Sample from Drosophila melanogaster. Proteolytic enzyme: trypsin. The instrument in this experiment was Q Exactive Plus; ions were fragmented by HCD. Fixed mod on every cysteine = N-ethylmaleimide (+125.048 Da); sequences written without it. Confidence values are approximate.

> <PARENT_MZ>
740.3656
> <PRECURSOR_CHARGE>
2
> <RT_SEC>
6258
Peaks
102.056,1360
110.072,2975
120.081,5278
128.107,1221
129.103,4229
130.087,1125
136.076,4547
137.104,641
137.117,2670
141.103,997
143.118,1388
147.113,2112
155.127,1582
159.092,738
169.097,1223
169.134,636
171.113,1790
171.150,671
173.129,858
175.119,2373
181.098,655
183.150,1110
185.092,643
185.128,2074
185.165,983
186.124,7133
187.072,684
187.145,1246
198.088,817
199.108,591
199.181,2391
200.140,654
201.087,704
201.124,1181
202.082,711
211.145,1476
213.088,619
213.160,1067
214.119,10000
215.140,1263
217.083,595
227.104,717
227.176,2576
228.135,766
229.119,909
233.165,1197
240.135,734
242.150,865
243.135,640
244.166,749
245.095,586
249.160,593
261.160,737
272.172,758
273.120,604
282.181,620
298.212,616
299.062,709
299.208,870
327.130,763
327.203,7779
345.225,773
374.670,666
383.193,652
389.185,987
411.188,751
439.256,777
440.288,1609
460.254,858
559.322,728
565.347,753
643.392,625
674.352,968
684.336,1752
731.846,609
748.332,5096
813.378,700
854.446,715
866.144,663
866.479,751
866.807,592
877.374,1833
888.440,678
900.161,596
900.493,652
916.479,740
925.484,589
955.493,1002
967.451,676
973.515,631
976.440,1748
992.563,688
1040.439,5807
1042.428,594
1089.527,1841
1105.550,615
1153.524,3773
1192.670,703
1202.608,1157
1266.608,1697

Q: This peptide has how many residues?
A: 12 residues long.

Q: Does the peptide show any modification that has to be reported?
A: The answer is yes: oxidation on M10 and a heavy SILAC label on R12.

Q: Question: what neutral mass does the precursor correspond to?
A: 1478.717 Da, the result of (m/z minus 1.00728) times 2.

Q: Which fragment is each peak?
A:
- 185.128: y1
- 242.150: y2
- 389.185: y3
- 748.332: y6
- 374.670: y6(2+)
- 877.374: y7
- 1040.439: y8
- 1153.524: y9
- 1266.608: y10
- 214.119: b2
- 327.203: b3
- 440.288: b4
- 684.336: y6-CH4SO
- 813.378: y7-CH4SO
- 976.440: y8-CH4SO
- 1089.527: y9-CH4SO
- 1202.608: y10-CH4SO
- 186.124: a2
- 299.208: a3
- 731.846: precursor-NH3(2+)
- 185.165: internal-VI-CO
- 199.108: internal-EP-CO
- 199.181: internal-II-CO
- 213.160: internal-VI
- 227.104: internal-EP
- 227.176: internal-II
- 102.056: immonium E
- 120.081: immonium F
- 136.076: immonium Y

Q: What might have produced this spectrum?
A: NVIIYEPFDM[+15.9949]GR[+10.0083]
Confidence: 99%

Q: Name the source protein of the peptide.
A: OTU domain-containing protein CG3251 (CG3251, Q9VR20), residues 111 to 122.